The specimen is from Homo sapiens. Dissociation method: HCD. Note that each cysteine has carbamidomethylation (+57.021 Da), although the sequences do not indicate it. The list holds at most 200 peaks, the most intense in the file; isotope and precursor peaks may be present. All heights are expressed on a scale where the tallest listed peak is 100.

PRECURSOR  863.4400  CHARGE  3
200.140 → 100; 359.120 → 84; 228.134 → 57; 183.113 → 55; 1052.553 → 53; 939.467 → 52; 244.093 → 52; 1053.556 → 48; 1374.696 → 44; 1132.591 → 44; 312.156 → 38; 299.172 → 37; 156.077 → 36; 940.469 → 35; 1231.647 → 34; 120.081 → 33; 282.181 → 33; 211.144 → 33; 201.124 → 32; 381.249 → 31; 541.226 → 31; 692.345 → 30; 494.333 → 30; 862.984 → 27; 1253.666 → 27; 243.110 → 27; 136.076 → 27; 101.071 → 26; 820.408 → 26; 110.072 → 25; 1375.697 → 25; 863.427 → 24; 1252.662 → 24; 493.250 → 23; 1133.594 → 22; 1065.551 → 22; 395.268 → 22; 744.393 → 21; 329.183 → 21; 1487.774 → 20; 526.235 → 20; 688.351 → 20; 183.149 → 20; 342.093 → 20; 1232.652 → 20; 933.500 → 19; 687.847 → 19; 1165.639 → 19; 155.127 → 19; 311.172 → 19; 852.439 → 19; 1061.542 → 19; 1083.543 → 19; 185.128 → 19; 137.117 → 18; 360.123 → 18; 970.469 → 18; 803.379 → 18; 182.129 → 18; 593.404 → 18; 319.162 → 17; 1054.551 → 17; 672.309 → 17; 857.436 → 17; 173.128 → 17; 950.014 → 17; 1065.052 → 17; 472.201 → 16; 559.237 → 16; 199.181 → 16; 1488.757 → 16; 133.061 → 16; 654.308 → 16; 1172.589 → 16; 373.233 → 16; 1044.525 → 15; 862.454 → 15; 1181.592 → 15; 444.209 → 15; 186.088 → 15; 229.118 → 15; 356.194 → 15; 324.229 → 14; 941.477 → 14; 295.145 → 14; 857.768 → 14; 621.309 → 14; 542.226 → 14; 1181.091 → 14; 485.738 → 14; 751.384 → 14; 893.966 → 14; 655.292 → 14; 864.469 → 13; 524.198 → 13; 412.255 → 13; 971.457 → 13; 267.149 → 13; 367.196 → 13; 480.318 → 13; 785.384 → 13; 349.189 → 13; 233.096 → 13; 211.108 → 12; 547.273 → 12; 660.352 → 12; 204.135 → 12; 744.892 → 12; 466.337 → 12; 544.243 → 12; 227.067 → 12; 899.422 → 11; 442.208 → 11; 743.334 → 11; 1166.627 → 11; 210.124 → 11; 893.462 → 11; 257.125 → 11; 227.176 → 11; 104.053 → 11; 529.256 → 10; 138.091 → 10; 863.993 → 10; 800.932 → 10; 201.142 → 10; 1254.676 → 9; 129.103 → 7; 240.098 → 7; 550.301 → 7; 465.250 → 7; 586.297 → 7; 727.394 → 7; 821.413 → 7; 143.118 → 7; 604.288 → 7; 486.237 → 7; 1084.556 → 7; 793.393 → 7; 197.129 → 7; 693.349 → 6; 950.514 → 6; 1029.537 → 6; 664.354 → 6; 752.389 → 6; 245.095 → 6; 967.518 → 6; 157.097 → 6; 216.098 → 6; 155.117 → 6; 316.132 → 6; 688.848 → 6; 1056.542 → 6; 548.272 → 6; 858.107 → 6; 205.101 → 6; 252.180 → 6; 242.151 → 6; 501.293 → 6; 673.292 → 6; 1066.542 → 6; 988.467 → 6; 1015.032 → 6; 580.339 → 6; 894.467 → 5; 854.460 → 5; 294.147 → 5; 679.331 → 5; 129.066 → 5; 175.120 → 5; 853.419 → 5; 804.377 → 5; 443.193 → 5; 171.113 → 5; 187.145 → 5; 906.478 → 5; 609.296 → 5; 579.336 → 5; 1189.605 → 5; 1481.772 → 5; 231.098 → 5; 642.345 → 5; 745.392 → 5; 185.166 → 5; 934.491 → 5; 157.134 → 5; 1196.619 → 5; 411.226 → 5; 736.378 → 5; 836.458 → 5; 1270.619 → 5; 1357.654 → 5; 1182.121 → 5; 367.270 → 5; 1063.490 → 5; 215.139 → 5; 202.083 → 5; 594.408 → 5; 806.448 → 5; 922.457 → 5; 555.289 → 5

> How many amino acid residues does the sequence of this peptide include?
A total of 23 residues.

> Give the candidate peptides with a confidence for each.
QVTMTELNAIIGQQQLQAQHLSH
Est. probability: 90%
Close rivals: none

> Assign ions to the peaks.
156.077 is y1, 243.110 is y2, 356.194 is y3, 493.250 is y4, 621.309 is y5, 692.345 is y6, 820.408 is y7, 933.500 is y8, 1061.542 is y9, 1189.605 is y10, 1374.696 is y12, 687.847 is y12 2+, 1487.774 is y13, 744.393 is y13 2+, 800.932 is y14 2+, 836.458 is y15 2+, 893.462 is y16 2+, 950.014 is y17 2+, 1065.052 is y19 2+, 1181.091 is y21 2+, 228.134 is b2, 329.183 is b3, 988.467 is b9, 604.288 is y5-NH3, 803.379 is y7-NH3, 1044.525 is y9-NH3, 1172.589 is y10-NH3, 586.297 is y10-H2O 2+, 1357.654 is y12-NH3, 679.331 is y12-NH3 2+, 1056.542 is y19-NH3 2+, 210.124 is b2-H2O, 211.108 is b2-NH3, 311.172 is b3-H2O, 312.156 is b3-NH3, 442.208 is b4-H2O, 443.193 is b4-NH3, 544.243 is b5-NH3, 672.309 is b6-H2O, 673.292 is b6-NH3, 785.384 is b7-H2O, 899.422 is b8-H2O, 970.469 is b9-H2O, 971.457 is b9-NH3, 1083.543 is b10-H2O, 1196.619 is b11-H2O, 1253.666 is b12-H2O, 101.071 is a1, 200.140 is a2, 857.436 is precursor-H2O 3+, 299.172 is int. LNA, 412.255 is int. LNAI, 104.053 is imm. M, 110.072 is imm. H, 201.142 is a2 iso1, 688.351 is y12 2+ iso1, 688.848 is y12 2+ iso2, 693.349 is y6 iso1, 744.892 is y13 2+ iso1, 745.392 is y13 2+ iso2, 804.377 is y7-NH3 iso1, 821.413 is y7 iso1, 857.768 is precursor-H2O 3+ iso1, 858.107 is precursor-H2O 3+ iso2, 893.966 is y16 2+ iso1, 894.467 is y16 2+ iso2, 950.514 is y17 2+ iso1, 1065.551 is y19 2+ iso1, 1084.556 is b10-H2O iso1, 1181.592 is y21 2+ iso1, 1254.676 is b12-H2O iso1, 1375.697 is y12 iso1